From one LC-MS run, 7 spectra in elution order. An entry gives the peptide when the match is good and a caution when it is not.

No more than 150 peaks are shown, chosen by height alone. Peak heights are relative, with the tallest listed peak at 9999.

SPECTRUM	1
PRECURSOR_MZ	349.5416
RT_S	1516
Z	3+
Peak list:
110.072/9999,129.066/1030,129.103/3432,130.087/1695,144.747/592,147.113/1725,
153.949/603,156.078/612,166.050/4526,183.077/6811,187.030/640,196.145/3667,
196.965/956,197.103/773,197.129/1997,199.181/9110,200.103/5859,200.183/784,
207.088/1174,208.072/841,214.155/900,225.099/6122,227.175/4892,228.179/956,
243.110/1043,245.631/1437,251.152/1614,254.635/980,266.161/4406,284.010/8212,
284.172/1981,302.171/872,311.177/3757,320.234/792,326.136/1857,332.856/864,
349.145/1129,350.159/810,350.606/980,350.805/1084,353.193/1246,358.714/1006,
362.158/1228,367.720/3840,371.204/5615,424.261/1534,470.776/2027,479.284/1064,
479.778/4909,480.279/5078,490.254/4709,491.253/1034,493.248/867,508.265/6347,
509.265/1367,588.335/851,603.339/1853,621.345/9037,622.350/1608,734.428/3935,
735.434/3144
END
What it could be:
1. AQILLHSHK | confident, 99%
Error: -0.3 ppm
Protein: Cytosolic non-specific dipeptidase (CNDP2, Q96KP4)
Annotated peaks:
110.072  imm(H)
129.103  y1-H2O
130.087  y1-NH3
147.113  y1
183.077  b2-NH3
197.103  internal-HS-CO
199.181  internal-IL-CO
200.103  b2
200.183  internal-IL-CO 13C
207.088  internal-HS-H2O
225.099  internal-HS
227.175  internal-IL
228.179  internal-IL 13C
245.631  y4-H2O++
251.152  internal-LH
254.635  y4++
266.161  y2-H2O
284.172  y2
302.171  y5-H2O++
311.177  y5++
353.193  y3-H2O
358.714  y6-H2O++
362.158  internal-HSH
367.720  y6++
371.204  y3
424.261  y7++
479.284  y8-H2O++
479.778  y8-NH3++
480.279  y8-NH3++ 13C
490.254  y4-H2O
491.253  y4-H2O 13C
508.265  y4
509.265  y4 13C
603.339  y5-H2O
621.345  y5
622.350  y5 13C
734.428  y6
735.434  y6 13C

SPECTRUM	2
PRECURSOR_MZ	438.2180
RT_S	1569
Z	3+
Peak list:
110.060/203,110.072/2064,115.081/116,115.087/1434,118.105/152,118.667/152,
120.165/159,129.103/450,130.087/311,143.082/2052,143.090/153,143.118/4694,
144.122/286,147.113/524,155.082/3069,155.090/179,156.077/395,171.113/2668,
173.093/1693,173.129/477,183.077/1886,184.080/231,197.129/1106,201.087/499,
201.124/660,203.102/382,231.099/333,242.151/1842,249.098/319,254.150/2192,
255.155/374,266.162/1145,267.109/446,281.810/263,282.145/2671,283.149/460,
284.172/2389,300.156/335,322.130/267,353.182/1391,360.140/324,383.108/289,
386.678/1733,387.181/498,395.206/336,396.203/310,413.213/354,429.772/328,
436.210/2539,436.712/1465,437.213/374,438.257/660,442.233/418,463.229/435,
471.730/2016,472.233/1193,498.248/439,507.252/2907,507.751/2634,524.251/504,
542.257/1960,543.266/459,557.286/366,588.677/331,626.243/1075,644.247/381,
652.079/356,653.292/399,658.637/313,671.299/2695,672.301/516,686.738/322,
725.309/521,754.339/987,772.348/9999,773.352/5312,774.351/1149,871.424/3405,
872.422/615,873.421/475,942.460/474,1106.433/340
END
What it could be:
1. EAVAAVTEEEHK | confident, 99%
Error: +1.1 ppm
Protein: Cytosolic non-specific dipeptidase (CNDP2, Q96KP4)
Annotated peaks:
110.072  imm(H)
115.087  internal-AA-CO
129.103  y1-H2O
130.087  y1-NH3
143.082  internal-AA
143.118  internal-AV-CO
144.122  internal-AV-CO 13C
147.113  y1
171.113  internal-AV
173.093  a2
173.129  internal-VT-CO
183.077  b2-H2O
184.080  b2-H2O 13C
201.087  b2
201.124  internal-VT
203.102  internal-TE-CO
231.099  internal-TE
242.151  internal-AVA
249.098  internal-EH-H2O
266.162  y2-H2O
267.109  internal-EH
282.145  b3-H2O
283.149  b3-H2O 13C
284.172  y2
300.156  b3
353.182  b4-H2O
360.140  internal-TEE
386.678  y6++
387.181  y6++ 13C
395.206  y3-H2O
413.213  y3
436.210  y7++
436.712  y7++ 13C
437.213  y7++ 13C2
442.233  b5
471.730  y8++
472.233  y8++ 13C
498.248  y9-H2O++
507.252  y9++
507.751  y9++ 13C
524.251  y4-H2O
542.257  y4
653.292  y5-H2O
671.299  y5
672.301  y5 13C
754.339  y6-H2O
772.348  y6
773.352  y6 13C
774.351  y6 13C2
871.424  y7
872.422  y7 13C
873.421  y7 13C2
942.460  y8

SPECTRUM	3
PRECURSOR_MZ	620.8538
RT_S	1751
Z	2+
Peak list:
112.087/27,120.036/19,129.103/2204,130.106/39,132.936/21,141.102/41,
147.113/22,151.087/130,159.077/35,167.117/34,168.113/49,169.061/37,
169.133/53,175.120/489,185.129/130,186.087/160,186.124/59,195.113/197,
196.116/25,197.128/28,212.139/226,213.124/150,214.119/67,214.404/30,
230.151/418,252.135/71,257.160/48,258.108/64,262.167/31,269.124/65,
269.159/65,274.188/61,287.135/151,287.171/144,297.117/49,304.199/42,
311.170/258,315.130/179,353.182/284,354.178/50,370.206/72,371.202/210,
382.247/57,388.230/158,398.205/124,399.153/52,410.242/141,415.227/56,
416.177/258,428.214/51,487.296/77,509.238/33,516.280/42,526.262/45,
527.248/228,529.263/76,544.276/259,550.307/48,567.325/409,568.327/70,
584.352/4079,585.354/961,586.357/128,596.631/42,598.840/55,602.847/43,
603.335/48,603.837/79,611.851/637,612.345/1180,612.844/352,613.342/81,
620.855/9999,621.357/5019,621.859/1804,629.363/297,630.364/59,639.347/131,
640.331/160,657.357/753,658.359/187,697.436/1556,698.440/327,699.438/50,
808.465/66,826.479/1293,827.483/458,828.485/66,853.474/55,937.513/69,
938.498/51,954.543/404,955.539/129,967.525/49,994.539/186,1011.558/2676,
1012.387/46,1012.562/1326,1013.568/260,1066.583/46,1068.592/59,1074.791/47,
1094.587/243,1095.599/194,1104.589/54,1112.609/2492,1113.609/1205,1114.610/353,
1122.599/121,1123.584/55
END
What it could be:
1. KTGQEIPVNVR | confident, 99%
Error: -0.4 ppm
Protein: Cytosolic non-specific dipeptidase (CNDP2, Q96KP4)
Annotated peaks:
112.087  imm(R-NH3)
159.077  internal-TG
169.133  internal-PV-CO
175.120  y1
186.087  internal-GQ
186.124  internal-VN-CO
197.128  internal-PV
212.139  b2-H2O
213.124  b2-NH3
214.119  internal-VN
230.151  b2
257.160  y2-NH3
258.108  internal-QE
269.124  internal-TGQ-H2O
269.159  b3-H2O
274.188  y2
287.135  internal-TGQ
287.171  b3
297.117  internal-GQE-H2O
311.170  internal-PVN
315.130  internal-GQE
371.202  y3-NH3
388.230  y3
398.205  b4-NH3
410.242  internal-PVNV
415.227  b4
416.177  internal-TGQE
428.214  internal-GQEI
487.296  y4
516.280  a5
526.262  b5-H2O
527.248  b5-NH3
544.276  b5
567.325  y5-NH3
568.327  y5-NH3 13C
584.352  y5
585.354  y5 13C
586.357  y5 13C2
611.851  parent-H2O++
612.345  parent-NH3++
612.844  parent-NH3++ 13C
613.342  parent-NH3++ 13C2
620.855  parent++
621.357  parent++ 13C
621.859  parent++ 13C2
629.363  a6
630.364  a6 13C
639.347  b6-H2O
640.331  b6-NH3
657.357  b6
658.359  b6 13C
697.436  y6
698.440  y6 13C
699.438  y6 13C2
808.465  y7-H2O
826.479  y7
827.483  y7 13C
828.485  y7 13C2
853.474  b8
937.513  y8-NH3
954.543  y8
955.539  y8 13C
967.525  b9
994.539  y9-NH3
1011.558  y9
1012.562  y9 13C
1013.568  y9 13C2
1066.583  b10
1094.587  y10-H2O
1095.599  y10-H2O 13C
1112.609  y10
1113.609  y10 13C
1114.610  y10 13C2

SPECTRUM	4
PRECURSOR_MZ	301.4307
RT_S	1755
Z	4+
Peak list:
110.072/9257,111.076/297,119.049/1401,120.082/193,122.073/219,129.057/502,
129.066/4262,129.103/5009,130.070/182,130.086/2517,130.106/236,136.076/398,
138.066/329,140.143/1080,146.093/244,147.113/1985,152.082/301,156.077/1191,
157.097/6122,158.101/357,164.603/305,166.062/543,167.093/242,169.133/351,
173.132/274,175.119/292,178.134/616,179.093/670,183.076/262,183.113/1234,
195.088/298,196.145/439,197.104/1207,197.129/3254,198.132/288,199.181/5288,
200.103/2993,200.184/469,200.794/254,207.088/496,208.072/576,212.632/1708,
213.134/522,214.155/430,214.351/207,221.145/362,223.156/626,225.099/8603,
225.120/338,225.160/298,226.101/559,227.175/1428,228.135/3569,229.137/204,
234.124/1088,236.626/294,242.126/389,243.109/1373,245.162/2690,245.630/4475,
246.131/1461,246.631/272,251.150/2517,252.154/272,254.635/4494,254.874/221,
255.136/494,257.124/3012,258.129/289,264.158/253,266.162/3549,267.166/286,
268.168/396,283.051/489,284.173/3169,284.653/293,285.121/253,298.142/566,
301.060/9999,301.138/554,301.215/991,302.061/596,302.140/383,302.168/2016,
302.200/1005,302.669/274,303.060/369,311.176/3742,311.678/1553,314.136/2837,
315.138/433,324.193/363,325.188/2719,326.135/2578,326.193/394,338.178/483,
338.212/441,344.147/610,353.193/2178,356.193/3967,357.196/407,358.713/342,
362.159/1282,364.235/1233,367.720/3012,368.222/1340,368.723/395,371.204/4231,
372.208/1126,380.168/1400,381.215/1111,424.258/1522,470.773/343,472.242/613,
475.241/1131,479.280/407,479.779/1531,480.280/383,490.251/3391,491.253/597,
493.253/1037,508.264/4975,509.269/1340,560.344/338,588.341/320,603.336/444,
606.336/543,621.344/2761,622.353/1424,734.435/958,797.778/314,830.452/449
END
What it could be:
1. VGAQILLHSHK | confident, 99%
Error: +0.5 ppm
Protein: Cytosolic non-specific dipeptidase (CNDP2, Q96KP4)
Annotated peaks:
110.072  imm(H)
111.076  imm(H) 13C
129.066  internal-GA
129.103  a2
130.070  internal-GA 13C
130.086  y1-NH3
130.106  a2 13C
147.113  y1
157.097  b2
158.101  b2 13C
197.104  internal-HS-CO
199.181  internal-IL-CO
200.103  internal-AQ
200.184  internal-IL-CO 13C
207.088  internal-HS-H2O
223.156  internal-LH-CO
225.099  internal-HS
226.101  internal-HS 13C
227.175  internal-IL
228.135  b3
229.137  b3 13C
245.630  y4-H2O++
246.131  y4-H2O++ 13C
246.631  y4-H2O++ 13C2
251.150  internal-LH
252.154  internal-LH 13C
254.635  y4++
255.136  y4++ 13C
257.124  internal-GAQ
258.129  internal-GAQ 13C
266.162  y2-H2O
267.166  y2-H2O 13C
284.173  y2
311.176  y5++
311.678  y5++ 13C
338.178  b4-H2O
344.147  internal-HSH-H2O
353.193  y3-H2O
356.193  b4
357.196  b4 13C
358.713  y6-H2O++
362.159  internal-HSH
364.235  internal-LLH
367.720  y6++
368.222  y6++ 13C
368.723  y6++ 13C2
371.204  y3
372.208  y3 13C
424.258  y7++
475.241  internal-LHSH
479.280  y8-H2O++
479.779  y8-NH3++
480.280  y8-NH3++ 13C
490.251  y4-H2O
491.253  y4-H2O 13C
508.264  y4
509.269  y4 13C
603.336  y5-H2O
621.344  y5
622.353  y5 13C
734.435  y6

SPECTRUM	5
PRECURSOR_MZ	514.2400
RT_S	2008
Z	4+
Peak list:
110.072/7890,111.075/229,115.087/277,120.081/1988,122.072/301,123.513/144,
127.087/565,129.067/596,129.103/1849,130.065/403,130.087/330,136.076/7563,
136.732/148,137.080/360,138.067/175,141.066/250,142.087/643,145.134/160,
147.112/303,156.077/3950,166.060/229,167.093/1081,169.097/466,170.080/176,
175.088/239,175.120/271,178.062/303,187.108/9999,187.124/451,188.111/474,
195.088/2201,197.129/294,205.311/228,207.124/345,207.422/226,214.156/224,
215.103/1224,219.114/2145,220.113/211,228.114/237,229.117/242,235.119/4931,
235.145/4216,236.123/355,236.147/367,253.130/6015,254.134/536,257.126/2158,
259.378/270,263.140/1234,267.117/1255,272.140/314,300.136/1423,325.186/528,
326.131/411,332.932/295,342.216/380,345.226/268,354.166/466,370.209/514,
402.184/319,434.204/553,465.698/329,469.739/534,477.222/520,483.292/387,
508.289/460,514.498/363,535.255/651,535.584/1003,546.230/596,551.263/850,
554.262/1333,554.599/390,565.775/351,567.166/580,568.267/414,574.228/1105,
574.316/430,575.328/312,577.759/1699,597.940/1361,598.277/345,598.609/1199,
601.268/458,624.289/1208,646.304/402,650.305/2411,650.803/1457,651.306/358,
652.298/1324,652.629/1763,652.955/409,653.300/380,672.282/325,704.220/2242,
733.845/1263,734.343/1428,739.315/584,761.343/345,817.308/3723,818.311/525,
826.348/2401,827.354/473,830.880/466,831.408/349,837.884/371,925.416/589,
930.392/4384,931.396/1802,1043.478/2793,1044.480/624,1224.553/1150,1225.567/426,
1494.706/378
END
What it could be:
1. VYM(+15.99)GHGGKPWVSDFSHPH | possible, 55%
2. VYMGHGGKPW(+15.99)VSDFSHPH | unlikely, 35%
Protein: Cytosolic non-specific dipeptidase (CNDP2, Q96KP4)
Annotated peaks for the first candidate:
110.072  imm(H)
111.075  imm(H) 13C
120.081  imm(F)
136.076  imm(Y)
137.080  imm(Y) 13C
138.067  y1-H2O
156.077  y1
235.119  y2-H2O
235.145  a2
236.123  y2-H2O 13C
236.147  a2 13C
253.130  y2
254.134  y2 13C
263.140  b2
477.222  y4
597.940  y16+++
598.277  y16+++ 13C
624.289  y5
652.298  y17+++
652.629  y17+++ 13C
739.315  y6
826.348  y7
827.354  y7 13C
925.416  y8

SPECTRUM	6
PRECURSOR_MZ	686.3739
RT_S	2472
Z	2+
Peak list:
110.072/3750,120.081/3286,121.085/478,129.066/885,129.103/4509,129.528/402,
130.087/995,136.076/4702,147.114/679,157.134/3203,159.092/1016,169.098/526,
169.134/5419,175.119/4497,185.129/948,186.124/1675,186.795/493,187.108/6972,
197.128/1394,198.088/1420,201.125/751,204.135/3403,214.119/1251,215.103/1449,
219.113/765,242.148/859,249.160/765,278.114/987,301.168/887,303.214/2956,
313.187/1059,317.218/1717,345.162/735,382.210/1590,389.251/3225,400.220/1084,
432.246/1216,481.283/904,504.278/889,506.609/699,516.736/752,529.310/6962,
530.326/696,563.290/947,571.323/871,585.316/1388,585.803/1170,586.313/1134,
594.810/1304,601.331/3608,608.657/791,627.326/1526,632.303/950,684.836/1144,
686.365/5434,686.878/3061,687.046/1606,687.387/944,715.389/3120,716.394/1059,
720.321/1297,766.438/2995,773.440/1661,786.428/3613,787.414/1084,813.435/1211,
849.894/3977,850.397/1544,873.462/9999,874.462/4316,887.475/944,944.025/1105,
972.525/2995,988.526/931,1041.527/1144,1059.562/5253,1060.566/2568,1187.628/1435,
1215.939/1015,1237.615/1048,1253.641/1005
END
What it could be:
1. AIQSVSAWPEKR | confident, 99%
Error: +1.9 ppm
Protein: Cytosolic non-specific dipeptidase (CNDP2, Q96KP4)
Annotated peaks:
157.134  a2
159.092  imm(W)
175.119  y1
185.129  b2
303.214  y2
313.187  b3
382.210  b4-H2O
400.220  b4
481.283  b5-H2O
529.310  y4
585.803  y10-NH3++
715.389  y5
716.394  y5 13C
786.428  y6
873.462  y7
874.462  y7 13C
972.525  y8
1059.562  y9
1060.566  y9 13C
1187.628  y10

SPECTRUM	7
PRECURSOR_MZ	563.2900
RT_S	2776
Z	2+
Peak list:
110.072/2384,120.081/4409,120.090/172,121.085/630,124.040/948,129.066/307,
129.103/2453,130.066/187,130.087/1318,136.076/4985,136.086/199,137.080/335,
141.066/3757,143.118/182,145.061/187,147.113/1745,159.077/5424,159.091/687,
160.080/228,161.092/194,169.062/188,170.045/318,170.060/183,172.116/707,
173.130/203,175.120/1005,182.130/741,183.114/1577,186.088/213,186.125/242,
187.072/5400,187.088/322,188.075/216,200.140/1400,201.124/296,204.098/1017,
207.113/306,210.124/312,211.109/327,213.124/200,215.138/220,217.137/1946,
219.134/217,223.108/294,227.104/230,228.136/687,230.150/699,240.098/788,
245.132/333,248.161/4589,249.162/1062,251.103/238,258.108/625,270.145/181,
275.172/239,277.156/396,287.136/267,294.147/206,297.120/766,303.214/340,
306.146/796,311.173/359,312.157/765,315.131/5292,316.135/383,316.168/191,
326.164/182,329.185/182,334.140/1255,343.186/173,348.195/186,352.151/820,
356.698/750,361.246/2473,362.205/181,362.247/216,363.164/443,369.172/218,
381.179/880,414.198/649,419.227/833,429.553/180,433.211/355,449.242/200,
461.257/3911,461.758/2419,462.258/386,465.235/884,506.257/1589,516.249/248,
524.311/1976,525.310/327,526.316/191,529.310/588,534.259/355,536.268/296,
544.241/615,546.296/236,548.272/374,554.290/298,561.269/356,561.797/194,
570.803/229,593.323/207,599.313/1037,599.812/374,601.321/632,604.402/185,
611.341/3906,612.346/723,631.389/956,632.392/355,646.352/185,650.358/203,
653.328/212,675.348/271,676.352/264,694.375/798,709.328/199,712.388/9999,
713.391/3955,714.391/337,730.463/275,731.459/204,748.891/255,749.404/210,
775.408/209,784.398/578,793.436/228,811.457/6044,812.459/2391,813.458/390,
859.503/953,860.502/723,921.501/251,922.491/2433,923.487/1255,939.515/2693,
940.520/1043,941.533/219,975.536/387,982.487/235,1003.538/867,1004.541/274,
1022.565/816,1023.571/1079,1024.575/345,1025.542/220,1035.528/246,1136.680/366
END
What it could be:
1. GEQVTSYLTK | probable, 90%
Error: -5.2 ppm
Protein: Cytosolic non-specific dipeptidase (CNDP2, Q96KP4)
Annotated peaks:
129.103  y1-H2O
130.087  y1-NH3
136.076  imm(Y)
137.080  imm(Y) 13C
147.113  y1
159.077  a2
160.080  a2 13C
169.062  b2-H2O
173.130  internal-VT-CO
183.114  internal-VT-H2O
187.072  b2
188.075  b2 13C
200.140  internal-QV-CO
201.124  internal-VT
215.138  internal-LT
223.108  internal-SY-CO
228.136  internal-QV
230.150  y2-H2O
240.098  internal-EQ-H2O
248.161  y2
249.162  internal-YL-CO
251.103  internal-SY
258.108  internal-EQ
277.156  internal-YL
287.136  a3
297.120  b3-H2O
311.173  internal-QVT-H2O
315.131  b3
316.135  b3 13C
329.185  internal-QVT
334.140  internal-TSY-H2O
352.151  internal-TSY
356.698  y6++
361.246  y3
362.247  y3 13C
414.198  b4
461.257  y8-H2O++
461.758  y8-H2O++ 13C
462.258  y8-H2O++ 13C2
465.235  internal-TSYL
524.311  y4
525.310  y4 13C
526.316  y4 13C2
554.290  parent-H2O++
611.341  y5
612.346  y5 13C
694.375  y6-H2O
712.388  y6
713.391  y6 13C
714.391  y6 13C2
811.457  y7
812.459  y7 13C
813.458  y7 13C2
921.501  y8-H2O
922.491  y8-NH3
923.487  y8-NH3 13C
939.515  y8
940.520  y8 13C

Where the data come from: The sample was prepared from Homo sapiens. Acquired with HCD fragmentation.